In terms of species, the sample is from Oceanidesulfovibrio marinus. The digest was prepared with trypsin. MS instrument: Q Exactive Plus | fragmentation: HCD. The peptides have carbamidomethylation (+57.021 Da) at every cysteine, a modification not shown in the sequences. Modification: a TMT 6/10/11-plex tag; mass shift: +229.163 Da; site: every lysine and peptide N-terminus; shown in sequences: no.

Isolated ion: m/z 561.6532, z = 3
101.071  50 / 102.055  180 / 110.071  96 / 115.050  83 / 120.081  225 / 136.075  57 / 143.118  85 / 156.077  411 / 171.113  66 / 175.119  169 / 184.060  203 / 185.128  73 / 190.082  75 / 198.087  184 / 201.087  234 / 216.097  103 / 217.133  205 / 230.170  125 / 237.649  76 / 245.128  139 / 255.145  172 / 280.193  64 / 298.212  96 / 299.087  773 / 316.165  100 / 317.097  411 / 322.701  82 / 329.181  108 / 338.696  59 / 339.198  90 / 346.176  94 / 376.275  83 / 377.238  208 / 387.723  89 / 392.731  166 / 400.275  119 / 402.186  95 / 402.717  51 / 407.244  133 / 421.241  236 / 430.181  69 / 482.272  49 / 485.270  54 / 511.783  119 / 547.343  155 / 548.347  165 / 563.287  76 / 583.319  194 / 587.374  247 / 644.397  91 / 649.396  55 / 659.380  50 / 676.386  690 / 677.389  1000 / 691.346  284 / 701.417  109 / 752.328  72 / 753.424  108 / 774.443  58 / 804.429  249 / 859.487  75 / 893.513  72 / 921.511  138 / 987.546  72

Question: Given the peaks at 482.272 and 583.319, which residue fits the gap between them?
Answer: The observed gap, 101.047, agrees with the residue mass of threonine (T), 101.048.

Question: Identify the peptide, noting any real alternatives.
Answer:
1. FPIGGTGAGITNIVH | 0.99

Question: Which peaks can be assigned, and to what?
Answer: 110.07 imm H, 120.08 imm F, 156.08 y1, 230.17 intact tag, 255.15 y2, 377.24 b1, 482.27 y4, 583.32 y5, 587.37 b3, 644.40 b4, 701.42 b5, 753.42 y7, 859.49 b7, 987.55 b9